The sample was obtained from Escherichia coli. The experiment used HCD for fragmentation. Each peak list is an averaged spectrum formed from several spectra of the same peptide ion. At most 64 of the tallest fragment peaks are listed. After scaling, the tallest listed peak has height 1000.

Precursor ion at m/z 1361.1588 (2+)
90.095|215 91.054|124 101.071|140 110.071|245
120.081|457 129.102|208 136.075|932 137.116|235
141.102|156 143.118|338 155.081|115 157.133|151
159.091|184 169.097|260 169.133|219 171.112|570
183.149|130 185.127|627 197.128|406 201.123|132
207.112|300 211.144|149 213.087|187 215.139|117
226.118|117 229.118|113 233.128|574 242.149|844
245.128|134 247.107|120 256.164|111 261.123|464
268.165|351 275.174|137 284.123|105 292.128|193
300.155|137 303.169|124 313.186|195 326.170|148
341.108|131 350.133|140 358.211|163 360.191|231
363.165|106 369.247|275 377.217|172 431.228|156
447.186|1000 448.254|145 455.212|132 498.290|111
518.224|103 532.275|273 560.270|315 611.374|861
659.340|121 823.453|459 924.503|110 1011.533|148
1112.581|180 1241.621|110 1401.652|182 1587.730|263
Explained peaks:
447.186  int. PYAD
136.075  Y immonium
611.374  y5
242.149  b3
185.127  y1
171.112  b2
823.453  y7
143.118  a2
560.270  int. PYADL
369.247  y3
1587.730  y13
159.091  W immonium
1401.652  y12
1112.581  y10
326.170  int. PDL
1011.533  y9
350.133  int. YAD
300.155  int. ADL
455.212  int. PDLE
659.340  int. PYADLV
498.290  y4
256.164  y2
924.503  y8
1241.621  y11
ID: GLAYAPYADLVWC(+57.02)ETSTPDLELAR(+10.01)
Conf.: high
Close rivals: n/a
Chemical formula: C116[13C]6H183N25[15N]4O39S
Protein: Isocitrate lyase (aceA, P0A9G6)
Organism: Escherichia coli
Stretches of unproven order: G1-L2, Y4-V11, P18-D19